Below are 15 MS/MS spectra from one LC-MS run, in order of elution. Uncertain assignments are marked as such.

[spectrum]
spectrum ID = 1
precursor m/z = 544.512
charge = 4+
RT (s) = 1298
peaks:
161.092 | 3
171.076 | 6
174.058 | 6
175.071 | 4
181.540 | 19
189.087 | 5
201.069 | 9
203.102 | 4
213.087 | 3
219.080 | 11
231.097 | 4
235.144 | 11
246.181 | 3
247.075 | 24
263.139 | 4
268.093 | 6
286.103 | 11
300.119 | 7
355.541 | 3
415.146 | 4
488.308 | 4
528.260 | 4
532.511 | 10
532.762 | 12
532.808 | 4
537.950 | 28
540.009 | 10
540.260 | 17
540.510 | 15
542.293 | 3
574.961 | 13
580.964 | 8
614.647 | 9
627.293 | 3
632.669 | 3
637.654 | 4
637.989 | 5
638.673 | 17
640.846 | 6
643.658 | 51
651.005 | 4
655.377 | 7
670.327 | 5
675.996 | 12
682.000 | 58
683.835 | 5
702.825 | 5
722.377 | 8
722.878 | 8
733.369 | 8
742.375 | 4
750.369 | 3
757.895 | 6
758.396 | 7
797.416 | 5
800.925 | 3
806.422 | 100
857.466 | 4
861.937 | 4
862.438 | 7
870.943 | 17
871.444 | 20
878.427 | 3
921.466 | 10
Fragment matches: 246.181 y2; 488.308 y4; 532.808 y8^2+; 355.541 y8^3+; 640.846 y10^2+; 722.377 y11^2+; 757.895 y12^2+; 806.422 y13^2+; 537.950 y13^3+; 870.943 y14^2+; 580.964 y14^3+; 921.466 y15^2+; 614.647 y15^3+; 643.658 y16^3+; 682.000 y17^3+; 247.075 b2; 797.416 y13-H2O^2+; 861.937 y14-H2O^2+; 219.080 a2; 540.009 p-H2O^4+; 540.260 p-NH3^4+; 161.092 internal ST-CO; 171.076 internal ST-H2O; 189.087 internal ST; 203.102 internal TE-CO; 213.087 internal TE-H2O; 231.097 internal TE; 540.510 p-NH3^4+ iso1; 722.878 y11^2+ iso1; 758.396 y12^2+ iso1; 862.438 y14-H2O^2+ iso1; 871.444 y14^2+ iso1
Proposed peptide: MDSTEPAYSEK(+14.02)RYDEIVK - tentative / MDSTEPAYSEKR(+14.02)YDEIVK - tentative
The peaks do not settle the modification site.

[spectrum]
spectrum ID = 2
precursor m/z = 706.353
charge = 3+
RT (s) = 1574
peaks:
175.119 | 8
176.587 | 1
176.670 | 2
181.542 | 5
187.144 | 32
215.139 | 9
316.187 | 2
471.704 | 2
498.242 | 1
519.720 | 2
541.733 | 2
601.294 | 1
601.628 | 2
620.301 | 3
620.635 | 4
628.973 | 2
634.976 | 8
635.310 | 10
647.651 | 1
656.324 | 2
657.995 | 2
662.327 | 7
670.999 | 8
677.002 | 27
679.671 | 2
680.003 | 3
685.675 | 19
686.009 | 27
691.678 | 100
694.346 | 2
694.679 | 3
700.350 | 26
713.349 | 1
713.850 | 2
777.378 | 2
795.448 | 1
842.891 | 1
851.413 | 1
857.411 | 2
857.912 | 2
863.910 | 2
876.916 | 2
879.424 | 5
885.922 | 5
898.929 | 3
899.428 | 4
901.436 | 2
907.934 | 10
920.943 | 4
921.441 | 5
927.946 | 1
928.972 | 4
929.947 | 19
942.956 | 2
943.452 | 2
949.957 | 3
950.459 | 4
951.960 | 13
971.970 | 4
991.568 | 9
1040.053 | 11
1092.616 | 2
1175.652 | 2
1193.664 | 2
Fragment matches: none
Proposed peptide: unknown

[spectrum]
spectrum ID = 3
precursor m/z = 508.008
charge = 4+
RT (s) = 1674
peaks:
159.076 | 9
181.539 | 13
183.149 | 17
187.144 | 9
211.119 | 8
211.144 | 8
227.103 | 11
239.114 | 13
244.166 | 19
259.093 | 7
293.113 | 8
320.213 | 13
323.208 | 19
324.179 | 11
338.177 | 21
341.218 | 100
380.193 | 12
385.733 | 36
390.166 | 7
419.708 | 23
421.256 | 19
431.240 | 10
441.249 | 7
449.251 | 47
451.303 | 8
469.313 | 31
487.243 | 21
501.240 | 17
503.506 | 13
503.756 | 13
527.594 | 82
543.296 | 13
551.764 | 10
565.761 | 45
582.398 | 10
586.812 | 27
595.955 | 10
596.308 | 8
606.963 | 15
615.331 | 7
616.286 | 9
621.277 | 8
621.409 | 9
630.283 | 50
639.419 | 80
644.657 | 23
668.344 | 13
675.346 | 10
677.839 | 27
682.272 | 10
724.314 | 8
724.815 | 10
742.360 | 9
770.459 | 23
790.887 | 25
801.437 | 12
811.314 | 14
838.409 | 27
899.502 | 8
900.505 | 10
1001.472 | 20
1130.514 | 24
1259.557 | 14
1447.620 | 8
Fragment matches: 244.166 y2; 341.218 y3; 469.313 y4; 582.398 y5; 639.419 y6; 320.213 y6^2+; 770.459 y7; 385.733 y7^2+; 899.502 y8; 596.308 y10^2+; 677.839 y11^2+; 742.360 y12^2+; 790.887 y13^2+; 527.594 y13^3+; 606.963 y15^3+; 644.657 y16^3+; 211.144 b2; 449.251 b4; 675.346 b6; 338.177 b6^2+; 838.409 b7; 419.708 b7^2+; 1001.472 b8; 501.240 b8^2+; 1130.514 b9; 565.761 b9^2+; 1259.557 b10; 630.283 b10^2+; 1447.620 b12; 724.314 b12^2+; 595.955 b15^3+; 323.208 y3-H2O; 451.303 y4-H2O; 441.249 y8-H2O^2+; 431.240 b4-H2O; 621.277 b10-H2O^2+; 183.149 a2; 421.256 a4; 503.506 p-H2O^4+; 503.756 p-NH3^4+; 211.119 internal TH-CO; 227.103 internal PE; 239.114 internal TH; 259.093 internal EE; 293.113 internal EY; 390.166 internal PEY; 682.272 internal PEYYE; 811.314 internal PEYYEE; 724.815 b12^2+ iso1
Proposed peptide: PLTHPEYYEEMGIKPPK - firm
Elemental formula: C94H141N21O27S
Order not fixed by the main ion series: T3-H4, P16-K17

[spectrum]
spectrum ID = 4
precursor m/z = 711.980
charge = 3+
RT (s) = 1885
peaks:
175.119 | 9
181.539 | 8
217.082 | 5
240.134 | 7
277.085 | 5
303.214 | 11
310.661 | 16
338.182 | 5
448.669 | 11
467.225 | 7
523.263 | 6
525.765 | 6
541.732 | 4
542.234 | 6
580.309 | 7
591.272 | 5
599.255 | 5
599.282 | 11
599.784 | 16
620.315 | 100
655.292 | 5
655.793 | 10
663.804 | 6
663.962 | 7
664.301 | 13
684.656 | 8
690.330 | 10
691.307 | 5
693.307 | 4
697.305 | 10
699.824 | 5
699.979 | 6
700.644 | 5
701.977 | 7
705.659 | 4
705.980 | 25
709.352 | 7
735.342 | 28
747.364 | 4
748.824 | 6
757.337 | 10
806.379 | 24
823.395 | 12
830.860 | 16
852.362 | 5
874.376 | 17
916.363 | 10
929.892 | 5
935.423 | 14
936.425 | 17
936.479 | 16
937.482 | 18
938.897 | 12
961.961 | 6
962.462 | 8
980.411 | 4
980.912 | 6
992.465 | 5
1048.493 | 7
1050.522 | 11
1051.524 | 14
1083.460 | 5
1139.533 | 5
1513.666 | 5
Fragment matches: 175.119 y1; 303.214 y2; 747.364 y6; 992.465 y9; 1139.533 y10; 830.860 y15^2+; 874.376 y16^2+; 938.897 y17^2+; 663.962 y18^3+; 980.411 b19^2+; 929.892 y17-H2O^2+; 240.134 b3-H2O; 705.980 p-H2O^3+; 664.301 y18^3+ iso1; 980.912 b19^2+ iso1
Proposed peptide: GSLESPATDVFGSTEEGEKR with a calcium ion in place of two protons (+37.947 Da) (unlocalised) - tentative

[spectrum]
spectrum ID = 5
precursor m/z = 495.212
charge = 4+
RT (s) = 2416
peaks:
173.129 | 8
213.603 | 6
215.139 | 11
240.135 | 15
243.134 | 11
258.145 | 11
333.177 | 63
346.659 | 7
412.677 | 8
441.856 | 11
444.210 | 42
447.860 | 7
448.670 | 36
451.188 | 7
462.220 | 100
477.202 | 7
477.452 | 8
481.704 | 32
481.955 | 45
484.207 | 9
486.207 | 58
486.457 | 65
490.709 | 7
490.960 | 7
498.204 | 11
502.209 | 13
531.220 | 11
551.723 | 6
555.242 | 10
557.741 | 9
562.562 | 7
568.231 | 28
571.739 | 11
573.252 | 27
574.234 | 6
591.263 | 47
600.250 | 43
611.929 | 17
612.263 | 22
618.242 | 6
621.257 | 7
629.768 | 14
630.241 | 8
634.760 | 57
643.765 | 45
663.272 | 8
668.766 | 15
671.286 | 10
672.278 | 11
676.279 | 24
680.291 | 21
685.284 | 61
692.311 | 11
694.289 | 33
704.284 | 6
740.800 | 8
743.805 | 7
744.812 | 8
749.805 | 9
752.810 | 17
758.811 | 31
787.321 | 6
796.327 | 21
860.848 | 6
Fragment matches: 333.177 y3; 462.220 y4; 591.263 y5; 692.311 y6; 346.659 y6^2+; 618.242 y11^2+; 668.766 y12^2+; 704.284 y13^2+; 752.810 y14^2+; 796.327 y15^2+; 860.848 y16^2+; 258.145 b3; 444.210 y4-H2O; 573.252 y5-H2O; 574.234 y5-NH3; 743.805 y14-H2O^2+; 787.321 y15-H2O^2+; 240.135 b3-H2O; 490.709 p-H2O^4+; 490.960 p-NH3^4+
Proposed peptide: GSLESPATDVFGSTEEGEK with a calcium ion in place of two protons (+37.947 Da); the site is not settled - good

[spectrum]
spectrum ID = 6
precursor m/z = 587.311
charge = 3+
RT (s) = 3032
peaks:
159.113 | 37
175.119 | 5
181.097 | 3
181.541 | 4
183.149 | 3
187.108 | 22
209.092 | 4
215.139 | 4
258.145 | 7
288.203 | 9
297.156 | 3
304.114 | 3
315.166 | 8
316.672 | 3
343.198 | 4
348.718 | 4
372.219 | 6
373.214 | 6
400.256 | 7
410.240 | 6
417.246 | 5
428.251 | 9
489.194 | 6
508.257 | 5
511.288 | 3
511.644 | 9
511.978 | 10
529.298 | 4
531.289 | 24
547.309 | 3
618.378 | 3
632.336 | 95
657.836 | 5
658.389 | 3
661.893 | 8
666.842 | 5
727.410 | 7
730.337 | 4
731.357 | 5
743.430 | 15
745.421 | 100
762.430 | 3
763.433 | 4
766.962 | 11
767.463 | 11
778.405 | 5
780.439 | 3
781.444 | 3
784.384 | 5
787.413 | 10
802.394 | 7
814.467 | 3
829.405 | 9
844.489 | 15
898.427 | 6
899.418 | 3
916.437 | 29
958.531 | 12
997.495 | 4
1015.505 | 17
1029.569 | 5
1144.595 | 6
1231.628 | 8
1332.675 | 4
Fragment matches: 175.119 y1; 288.203 y2; 417.246 y3; 531.289 y4; 632.336 y5; 316.672 y5^2+; 745.421 y6; 373.214 y6^2+; 844.489 y7; 958.531 y8; 1029.569 y9; 1144.595 y10; 1231.628 y11; 1332.675 y12; 666.842 y12^2+; 787.413 y15^2+; 187.108 b2; 258.145 b3; 315.166 b4; 428.251 b5; 529.298 b6; 731.357 b8; 802.394 b9; 916.437 b10; 1015.505 b11; 727.410 y6-H2O; 657.836 y12-H2O^2+; 778.405 y15-H2O^2+; 297.156 b4-H2O; 410.240 b5-H2O; 511.288 b6-H2O; 784.384 b9-H2O; 898.427 b10-H2O; 899.418 b10-NH3; 997.495 b11-H2O; 159.113 a2; 400.256 a5; 215.139 internal IT; 304.114 internal TSD; 343.198 internal AGIT
Proposed peptide: SVAGITSDANVLTNELR - firm
Elemental formula: C73H126N22O28
Order not fixed by the main ion series: S1-V2

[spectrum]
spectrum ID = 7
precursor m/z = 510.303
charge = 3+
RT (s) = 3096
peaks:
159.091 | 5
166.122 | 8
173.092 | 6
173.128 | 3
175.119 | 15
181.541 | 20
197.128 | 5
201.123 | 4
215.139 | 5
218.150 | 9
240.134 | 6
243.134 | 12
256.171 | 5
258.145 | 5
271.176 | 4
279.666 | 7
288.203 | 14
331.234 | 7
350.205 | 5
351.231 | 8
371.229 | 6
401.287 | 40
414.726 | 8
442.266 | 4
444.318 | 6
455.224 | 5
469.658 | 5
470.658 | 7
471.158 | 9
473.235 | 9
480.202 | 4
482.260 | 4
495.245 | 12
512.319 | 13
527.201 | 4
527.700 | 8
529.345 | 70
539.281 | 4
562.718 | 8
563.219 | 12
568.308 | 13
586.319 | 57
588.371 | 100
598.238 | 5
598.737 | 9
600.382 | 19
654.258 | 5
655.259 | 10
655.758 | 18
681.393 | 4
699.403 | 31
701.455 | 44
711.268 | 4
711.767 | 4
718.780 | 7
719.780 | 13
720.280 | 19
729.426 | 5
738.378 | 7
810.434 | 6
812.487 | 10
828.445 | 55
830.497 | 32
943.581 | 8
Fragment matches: 218.150 y2; 331.234 y3; 166.122 y3^2+; 444.318 y4; 588.371 y6; 701.455 y7; 351.231 y7^2+; 830.497 y8; 943.581 y9; 258.145 b2; 473.235 b4; 586.319 b5; 699.403 b6; 350.205 b6^2+; 828.445 b7; 414.726 b7^2+; 201.123 y2-NH3; 812.487 y8-H2O; 240.134 b2-H2O; 455.224 b4-H2O; 568.308 b5-H2O; 681.393 b6-H2O; 810.434 b7-H2O; 215.139 internal LE-CO; 243.134 internal LE; 371.229 internal LGSL; 442.266 internal QSIL
Proposed peptide: KEQSILELGSLLAK - firm
Elemental formula: C68H121N17O22
Order not fixed by the main ion series: K1-E2, Q3-S4, G9-S10, A13-K14

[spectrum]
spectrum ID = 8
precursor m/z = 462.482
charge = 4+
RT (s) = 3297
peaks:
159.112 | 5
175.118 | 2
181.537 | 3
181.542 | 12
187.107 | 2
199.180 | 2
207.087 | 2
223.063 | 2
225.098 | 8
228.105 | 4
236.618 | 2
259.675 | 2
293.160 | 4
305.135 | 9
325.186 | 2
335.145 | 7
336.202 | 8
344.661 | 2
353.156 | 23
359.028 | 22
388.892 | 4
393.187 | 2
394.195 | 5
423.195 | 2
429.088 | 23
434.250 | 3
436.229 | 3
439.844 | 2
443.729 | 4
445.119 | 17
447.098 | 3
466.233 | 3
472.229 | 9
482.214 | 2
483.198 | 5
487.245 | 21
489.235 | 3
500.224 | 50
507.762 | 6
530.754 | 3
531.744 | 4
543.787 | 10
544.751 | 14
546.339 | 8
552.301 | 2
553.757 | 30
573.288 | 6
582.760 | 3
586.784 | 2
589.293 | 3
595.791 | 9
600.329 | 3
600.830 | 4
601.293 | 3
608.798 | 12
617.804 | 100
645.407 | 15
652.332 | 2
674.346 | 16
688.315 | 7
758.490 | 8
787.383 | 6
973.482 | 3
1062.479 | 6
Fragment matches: 507.762 y8^2+; 589.293 y9^2+; 617.804 y10^2+; 674.346 y11^2+; 225.098 b2; 353.156 b3; 500.224 b4; 608.798 y10-H2O^2+; 207.087 b2-H2O; 335.145 b3-H2O; 482.214 b4-H2O; 483.198 b4-NH3; 472.229 a4
Proposed peptide: HSQFIGYPITLYLEK and a calcium ion in place of two protons (+37.947 Da), position not fixed by the fragments - speculative

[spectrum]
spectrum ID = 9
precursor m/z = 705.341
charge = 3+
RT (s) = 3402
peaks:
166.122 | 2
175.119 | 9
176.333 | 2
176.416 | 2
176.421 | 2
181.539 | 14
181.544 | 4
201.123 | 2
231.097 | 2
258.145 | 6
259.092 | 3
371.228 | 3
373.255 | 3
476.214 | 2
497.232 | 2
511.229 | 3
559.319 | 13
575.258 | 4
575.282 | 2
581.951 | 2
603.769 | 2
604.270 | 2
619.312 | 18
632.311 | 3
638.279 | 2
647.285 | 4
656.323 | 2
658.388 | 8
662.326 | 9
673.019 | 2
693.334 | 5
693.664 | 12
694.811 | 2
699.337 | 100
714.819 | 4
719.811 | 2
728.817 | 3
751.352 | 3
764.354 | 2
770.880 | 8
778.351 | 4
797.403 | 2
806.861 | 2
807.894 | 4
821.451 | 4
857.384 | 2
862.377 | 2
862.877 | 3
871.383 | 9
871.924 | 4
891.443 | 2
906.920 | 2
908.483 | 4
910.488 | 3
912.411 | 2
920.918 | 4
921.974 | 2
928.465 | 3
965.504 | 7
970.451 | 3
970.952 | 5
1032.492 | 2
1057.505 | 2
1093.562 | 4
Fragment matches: 175.119 y1; 373.255 y3; 559.319 y5; 658.388 y6; 821.451 y7; 908.483 y8; 965.504 y9; 1093.562 y10; 694.811 y12^2+; 751.352 y13^2+; 807.894 y14^2+; 871.924 y15^2+; 928.465 y16^2+; 619.312 y16^3+; 662.326 y17^3+; 259.092 b2; 231.097 a2; 699.337 p-H2O^3+; 1057.505 p^2+
Proposed peptide: EELQLLQEQGSYVGEVVR with a calcium ion in place of two protons (+37.947 Da) (unlocalised) - good

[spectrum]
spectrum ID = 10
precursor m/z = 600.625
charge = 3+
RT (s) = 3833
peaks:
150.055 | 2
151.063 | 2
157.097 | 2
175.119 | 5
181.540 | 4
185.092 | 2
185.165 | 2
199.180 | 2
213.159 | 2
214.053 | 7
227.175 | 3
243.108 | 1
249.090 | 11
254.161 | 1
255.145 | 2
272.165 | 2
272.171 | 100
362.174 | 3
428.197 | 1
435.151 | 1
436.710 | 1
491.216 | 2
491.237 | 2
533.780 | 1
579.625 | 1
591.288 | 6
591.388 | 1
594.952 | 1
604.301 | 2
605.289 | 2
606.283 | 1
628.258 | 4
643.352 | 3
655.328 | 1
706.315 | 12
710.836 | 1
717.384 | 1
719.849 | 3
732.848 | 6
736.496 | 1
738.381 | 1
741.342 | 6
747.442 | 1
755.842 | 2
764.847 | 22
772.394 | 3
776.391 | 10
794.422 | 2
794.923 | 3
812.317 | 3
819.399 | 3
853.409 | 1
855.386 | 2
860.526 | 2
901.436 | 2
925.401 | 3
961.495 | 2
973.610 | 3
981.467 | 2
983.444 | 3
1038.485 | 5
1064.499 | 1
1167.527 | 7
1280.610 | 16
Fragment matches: none
Proposed peptide: unassigned

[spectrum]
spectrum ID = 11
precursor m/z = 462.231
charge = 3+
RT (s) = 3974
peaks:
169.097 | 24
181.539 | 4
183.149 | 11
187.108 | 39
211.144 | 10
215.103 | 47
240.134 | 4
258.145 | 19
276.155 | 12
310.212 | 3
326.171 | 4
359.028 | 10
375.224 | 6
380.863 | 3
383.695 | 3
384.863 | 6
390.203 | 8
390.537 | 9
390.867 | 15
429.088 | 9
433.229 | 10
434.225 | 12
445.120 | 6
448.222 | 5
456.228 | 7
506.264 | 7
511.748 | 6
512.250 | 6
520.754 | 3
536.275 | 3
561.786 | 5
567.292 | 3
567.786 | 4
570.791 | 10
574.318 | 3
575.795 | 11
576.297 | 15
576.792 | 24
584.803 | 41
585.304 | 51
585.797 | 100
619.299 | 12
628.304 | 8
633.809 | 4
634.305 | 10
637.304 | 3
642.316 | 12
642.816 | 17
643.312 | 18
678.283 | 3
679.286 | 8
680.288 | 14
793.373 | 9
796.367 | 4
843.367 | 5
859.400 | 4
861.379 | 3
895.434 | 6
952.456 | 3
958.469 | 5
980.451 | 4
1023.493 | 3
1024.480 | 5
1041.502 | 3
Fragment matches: none
Proposed peptide: unknown

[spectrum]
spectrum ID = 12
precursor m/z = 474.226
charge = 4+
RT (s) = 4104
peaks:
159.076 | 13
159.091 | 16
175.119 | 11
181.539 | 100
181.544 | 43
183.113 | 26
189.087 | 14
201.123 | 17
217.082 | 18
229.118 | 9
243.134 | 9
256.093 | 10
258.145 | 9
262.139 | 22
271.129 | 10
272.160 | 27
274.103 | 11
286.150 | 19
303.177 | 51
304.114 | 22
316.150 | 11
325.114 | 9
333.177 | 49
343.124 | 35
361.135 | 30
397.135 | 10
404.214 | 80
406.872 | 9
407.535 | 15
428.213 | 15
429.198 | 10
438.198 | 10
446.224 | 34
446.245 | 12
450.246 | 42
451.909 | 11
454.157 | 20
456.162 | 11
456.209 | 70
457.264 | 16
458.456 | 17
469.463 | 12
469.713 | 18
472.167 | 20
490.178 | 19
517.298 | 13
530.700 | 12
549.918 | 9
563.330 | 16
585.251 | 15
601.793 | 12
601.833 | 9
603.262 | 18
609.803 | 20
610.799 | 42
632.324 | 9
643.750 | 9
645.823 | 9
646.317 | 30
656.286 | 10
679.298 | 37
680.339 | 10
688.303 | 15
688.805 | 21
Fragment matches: 262.139 y2; 333.177 y3; 404.214 y4; 517.298 y5; 656.286 y6; 610.799 y11^2+; 646.317 y12^2+; 217.082 b2; 490.178 b5; 603.262 b6; 316.150 y3-NH3; 469.713 y8-NH3^2+; 601.793 y11-H2O^2+; 472.167 b5-H2O; 585.251 b6-H2O; 189.087 a2; 304.114 a3; 256.093 internal DTG-H2O; 272.160 internal TGL; 274.103 internal DTG; 361.135 internal SDTG; 159.091 Imm-W
Proposed peptide: ESDTGLAPPALWDLAADK with an aluminium ion in place of three protons (+23.958 Da) (unlocalised) - good

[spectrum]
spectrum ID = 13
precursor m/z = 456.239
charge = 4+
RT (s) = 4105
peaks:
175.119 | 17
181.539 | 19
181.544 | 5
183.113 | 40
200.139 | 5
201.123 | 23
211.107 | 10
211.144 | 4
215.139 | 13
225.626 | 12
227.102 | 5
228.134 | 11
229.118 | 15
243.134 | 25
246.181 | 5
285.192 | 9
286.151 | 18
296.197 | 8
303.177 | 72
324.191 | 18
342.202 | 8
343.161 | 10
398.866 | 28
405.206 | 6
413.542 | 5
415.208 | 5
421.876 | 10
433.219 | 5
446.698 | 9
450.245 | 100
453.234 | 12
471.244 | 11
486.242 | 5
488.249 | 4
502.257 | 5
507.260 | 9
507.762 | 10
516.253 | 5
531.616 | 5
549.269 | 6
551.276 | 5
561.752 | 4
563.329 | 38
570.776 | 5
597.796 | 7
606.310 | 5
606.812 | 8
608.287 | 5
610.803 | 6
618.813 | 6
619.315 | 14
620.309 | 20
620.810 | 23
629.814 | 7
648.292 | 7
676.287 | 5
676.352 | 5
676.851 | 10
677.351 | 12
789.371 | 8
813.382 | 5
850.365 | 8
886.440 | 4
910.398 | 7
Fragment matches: none
Proposed peptide: unassigned

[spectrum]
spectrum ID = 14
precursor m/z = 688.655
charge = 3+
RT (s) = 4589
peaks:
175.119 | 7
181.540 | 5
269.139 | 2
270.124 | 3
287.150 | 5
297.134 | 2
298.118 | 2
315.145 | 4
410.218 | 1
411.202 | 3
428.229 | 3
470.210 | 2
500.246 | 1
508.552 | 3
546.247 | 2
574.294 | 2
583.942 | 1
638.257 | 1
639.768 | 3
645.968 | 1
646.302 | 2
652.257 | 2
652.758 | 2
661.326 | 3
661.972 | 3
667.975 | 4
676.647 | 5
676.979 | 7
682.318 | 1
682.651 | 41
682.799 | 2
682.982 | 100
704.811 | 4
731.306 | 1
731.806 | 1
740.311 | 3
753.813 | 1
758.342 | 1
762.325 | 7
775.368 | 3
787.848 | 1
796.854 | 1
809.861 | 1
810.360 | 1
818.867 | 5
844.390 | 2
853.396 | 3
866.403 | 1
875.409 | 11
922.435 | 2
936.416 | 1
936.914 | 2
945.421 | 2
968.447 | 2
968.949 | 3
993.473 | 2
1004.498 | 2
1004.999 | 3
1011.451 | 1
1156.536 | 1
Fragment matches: 175.119 y1; 574.294 y5; 661.326 y6; 775.368 y7; 922.435 y8; 993.473 y9; 1156.536 y10; 762.325 y13^2+; 818.867 y14^2+; 546.247 y14^3+; 875.409 y15^2+; 583.942 y15^3+; 968.447 y16^2+; 645.968 y16^3+; 315.145 b2; 428.229 b3; 500.246 y4-NH3; 758.342 y7-NH3; 753.813 y13-NH3^2+; 809.861 y14-H2O^2+; 810.360 y14-NH3^2+; 866.403 y15-H2O^2+; 297.134 b2-H2O; 298.118 b2-NH3; 410.218 b3-H2O; 411.202 b3-NH3; 287.150 a2; 682.651 p-H2O^3+; 682.982 p-NH3^3+; 646.302 y16^3+ iso1; 968.949 y16^2+ iso1
Proposed peptide: QWLIDTLYAFNSGNVER and a calcium ion in place of two protons (+37.947 Da), position not fixed by the fragments - good

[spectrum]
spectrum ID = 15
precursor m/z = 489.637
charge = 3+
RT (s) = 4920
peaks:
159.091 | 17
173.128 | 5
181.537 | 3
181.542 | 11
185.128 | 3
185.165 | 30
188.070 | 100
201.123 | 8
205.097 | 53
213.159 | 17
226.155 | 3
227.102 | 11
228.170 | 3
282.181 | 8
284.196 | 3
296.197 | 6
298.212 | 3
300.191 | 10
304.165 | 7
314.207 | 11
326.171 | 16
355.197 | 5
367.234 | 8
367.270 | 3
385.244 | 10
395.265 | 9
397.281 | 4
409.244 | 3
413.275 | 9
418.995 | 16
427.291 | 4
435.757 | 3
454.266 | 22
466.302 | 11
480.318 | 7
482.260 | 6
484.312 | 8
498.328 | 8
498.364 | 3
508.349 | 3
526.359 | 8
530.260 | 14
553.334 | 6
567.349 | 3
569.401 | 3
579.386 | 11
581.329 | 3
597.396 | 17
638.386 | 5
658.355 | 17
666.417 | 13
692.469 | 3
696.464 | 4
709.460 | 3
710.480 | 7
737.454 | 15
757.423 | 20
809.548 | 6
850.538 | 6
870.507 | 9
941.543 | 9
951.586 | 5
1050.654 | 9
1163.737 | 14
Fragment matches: 205.097 y1; 304.165 y2; 530.260 y4; 658.355 y5; 757.423 y6; 870.507 y7; 435.757 y7^2+; 941.543 y8; 213.159 b2; 300.191 b3; 413.275 b4; 526.359 b5; 597.396 b6; 710.480 b7; 809.548 b8; 1163.737 b11; 282.181 b3-H2O; 395.265 b4-H2O; 508.349 b5-H2O; 579.386 b6-H2O; 692.469 b7-H2O; 185.165 a2; 498.364 a5; 569.401 a6; 173.128 internal LS-CO; 185.128 internal LA; 201.123 internal LS; 226.155 internal KP; 227.102 internal PE; 228.170 internal VK; 284.196 internal ALV; 296.197 internal LSL-H2O; 298.212 internal LLA; 314.207 internal LSL; 326.171 internal PEV; 355.197 internal KPE; 385.244 internal SLLA; 397.281 internal LALV; 427.291 internal LSLL; 454.266 internal VKPE; 159.091 Imm-W
Proposed peptide: VLSLLALVKPEVW - firm
Elemental formula: C72H119N15O17
Order not fixed by the main ion series: V1-L2, P10-E11

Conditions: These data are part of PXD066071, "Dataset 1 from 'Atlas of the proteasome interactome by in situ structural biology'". Origin (species): Homo sapiens. In situ photo-crosslinking (SDA, UV) of HCT116 cells with a tagged proteasome subunit, followed by pull-down and crosslinking mass spectrometry to map proteasome interactions. These runs are size-exclusion fractions of enriched crosslinked peptides from the 26S proteasome, measured with a BoxCar method. Recorded for this sample: treatment: in situ SDA crosslinking with UV; fraction: SEC fraction 8. Protein cleavage by trypsin. Acquisition was done on Orbitrap Eclipse.